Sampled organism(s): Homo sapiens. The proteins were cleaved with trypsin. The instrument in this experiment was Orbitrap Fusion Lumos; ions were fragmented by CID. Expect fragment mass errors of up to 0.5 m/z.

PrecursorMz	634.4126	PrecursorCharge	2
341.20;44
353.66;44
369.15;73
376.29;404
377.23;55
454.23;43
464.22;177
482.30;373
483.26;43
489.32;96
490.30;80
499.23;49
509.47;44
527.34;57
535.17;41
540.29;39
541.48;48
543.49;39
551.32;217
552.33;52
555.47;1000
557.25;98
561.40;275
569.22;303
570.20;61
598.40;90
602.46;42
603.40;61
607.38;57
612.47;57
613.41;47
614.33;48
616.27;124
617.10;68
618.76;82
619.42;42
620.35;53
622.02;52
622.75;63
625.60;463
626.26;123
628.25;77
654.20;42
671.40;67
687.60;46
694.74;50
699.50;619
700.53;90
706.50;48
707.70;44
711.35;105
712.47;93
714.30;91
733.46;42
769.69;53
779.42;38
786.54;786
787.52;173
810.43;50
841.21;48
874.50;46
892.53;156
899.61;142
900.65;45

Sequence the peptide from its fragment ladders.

The precursor at m/z 634.4126 with charge 2+ has a neutral mass of 1266.811 Da.

y series | from C-terminus | start H2O + H+ (19.018):
y1 376.29: +357.27 = K(+229.16)
y2 489.32: +113.03 = L/I
y3 602.46: +113.14 = L/I
y4 699.50: +97.04 = P
y5 786.54: +87.04 = S
y6 899.61: +113.07 = L/I
Last y -> MH+ (whole peptide): 368.21 = unidentified residues

Start at 1.007 (a proton) and follow the b series from the N-terminus:
b? 369.15: +368.14 = unidentified residues
b? 482.30: +113.15 = L/I
b? 569.22: +86.92 = S
b? 779.42: +210.20 = a gap that fits L/I + P (order open)
b? 892.53: +113.11 = L/I
From the final b ion to the full peptide (MH+, water subtracted): 357.28 = K(+229.16)

Sequence with mass gaps: <gap 368.14>LSPLLK[TMT6plex]. L is written for L/I.

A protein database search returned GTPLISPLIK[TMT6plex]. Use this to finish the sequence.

GTPL accounts for the 368.14 gap (calc. 368.206).
Its calculated mass is 1266.811 Da, and the precursor gives 1266.811.

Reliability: 0.99
Marked peaks:
  341.20 a4
  369.15 b4
  376.29 y1
  377.23 y1 M+1
  464.22 b5-H2O
  482.30 b5
  483.26 b5 M+1
  489.32 y2
  551.32 b6-H2O
  552.33 b6-H2O M+1
  555.47 y8++
  569.22 b6
  570.20 b6 M+1
  602.46 y3
  625.60 precursor-H2O++
  699.50 y4
  700.53 y4 M+1
  779.42 b8
  786.54 y5
  787.52 y5 M+1
  874.50 b9-H2O
  892.53 b9
  899.61 y6
  900.65 y6 M+1